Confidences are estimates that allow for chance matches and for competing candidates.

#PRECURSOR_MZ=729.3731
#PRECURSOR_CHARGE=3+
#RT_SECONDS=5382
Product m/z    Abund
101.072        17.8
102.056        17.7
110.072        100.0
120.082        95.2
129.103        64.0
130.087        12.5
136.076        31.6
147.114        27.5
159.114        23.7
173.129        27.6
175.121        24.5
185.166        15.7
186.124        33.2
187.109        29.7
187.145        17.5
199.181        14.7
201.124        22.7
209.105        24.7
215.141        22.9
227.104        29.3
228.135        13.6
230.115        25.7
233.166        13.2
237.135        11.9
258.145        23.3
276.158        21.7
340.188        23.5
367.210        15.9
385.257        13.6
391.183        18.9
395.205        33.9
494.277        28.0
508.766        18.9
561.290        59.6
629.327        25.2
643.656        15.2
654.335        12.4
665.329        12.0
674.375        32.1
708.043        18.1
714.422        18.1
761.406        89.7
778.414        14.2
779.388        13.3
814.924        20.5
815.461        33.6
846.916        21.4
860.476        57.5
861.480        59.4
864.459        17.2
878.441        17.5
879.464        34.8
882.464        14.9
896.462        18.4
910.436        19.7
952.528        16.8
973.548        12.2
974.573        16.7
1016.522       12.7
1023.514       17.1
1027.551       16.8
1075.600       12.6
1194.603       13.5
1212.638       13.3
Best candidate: SVAHVTEADLFHTIETLM[Oxidation]R
Confidence: secure, 99%
Precursor error: +6.3 ppm; Cleavages seen: 11 of 18; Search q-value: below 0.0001; Order not shown by the fragments: S1-V2, T6-D9, E15-M18
Ions assigned: 175.121 (y1), 665.329 (y5), 778.414 (y6), 879.464 (y7), 1016.522 (y8), 508.766 (y8^2), 846.916 (y14^2), 896.462 (y15^2), 643.656 (y16^3), 187.109 (b2), 258.145 (b3), 395.205 (b4), 494.277 (b5), 910.436 (b9), 1023.514 (b10), 654.335 (b12^2), 714.422 (y6-CH4SO), 815.461 (y7-CH4SO), 952.528 (y8-CH4SO), 814.924 (y14-CH4SO^2), 864.459 (y15-CH4SO^2), 159.114 (a2), 367.210 (a4), 708.043 (precursor-CH4SO^3), 102.056 (imm(E)), 110.072 (imm(H)), 120.082 (imm(F))
Further peaks fit a co-eluting peptide: GKPEIVGSNLDTLVSIGLDEK (3+), giving 147.114 (y1), 186.124 (b2), 276.158 (y2), 391.183 (y3), 561.290 (y5), 674.375 (y6), 761.406 (y7), 860.476 (y8)

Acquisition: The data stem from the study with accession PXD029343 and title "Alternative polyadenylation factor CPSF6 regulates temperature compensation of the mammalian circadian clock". Biological source: Homo sapiens. The sample: strain: U-2 OS; material: cells. Protease for the digest: trypsin. Precursors were fragmented using HCD; instrument: Q Exactive HF.